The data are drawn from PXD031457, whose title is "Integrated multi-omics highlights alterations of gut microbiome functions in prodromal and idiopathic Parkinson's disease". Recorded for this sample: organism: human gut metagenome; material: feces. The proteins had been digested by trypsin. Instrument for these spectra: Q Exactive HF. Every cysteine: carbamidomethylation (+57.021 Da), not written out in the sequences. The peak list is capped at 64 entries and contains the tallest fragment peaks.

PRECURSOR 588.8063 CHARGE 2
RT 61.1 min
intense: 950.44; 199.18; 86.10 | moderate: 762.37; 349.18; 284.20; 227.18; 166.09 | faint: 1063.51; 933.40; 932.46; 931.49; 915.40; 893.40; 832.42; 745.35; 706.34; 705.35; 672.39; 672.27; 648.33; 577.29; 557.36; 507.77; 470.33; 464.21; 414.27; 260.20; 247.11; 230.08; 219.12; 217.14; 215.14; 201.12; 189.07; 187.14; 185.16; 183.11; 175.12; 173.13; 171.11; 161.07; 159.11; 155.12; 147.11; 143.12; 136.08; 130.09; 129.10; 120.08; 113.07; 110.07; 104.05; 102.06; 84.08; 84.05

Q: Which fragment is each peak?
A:
175.12 → y1
349.18 → y3
464.21 → y4
577.29 → y5
648.33 → y6
705.35 → y7
762.37 → y8
893.40 → y9
950.44 → y10
1063.51 → y11
227.18 → b2
284.20 → b3
745.35 → y8-NH3
933.40 → y10-NH3
199.18 → a2
143.12 → int(IG-CO)
161.07 → int(GM-CO)
171.11 → int(IG)
189.07 → int(GM)
86.10 → imm L/I
104.05 → imm M

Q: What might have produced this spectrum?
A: IIGMGGALDSSR
Reliability: near certain

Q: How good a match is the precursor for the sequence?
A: That is an error of +1.0 ppm, since the calculated m/z is 588.8057.

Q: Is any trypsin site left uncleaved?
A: No.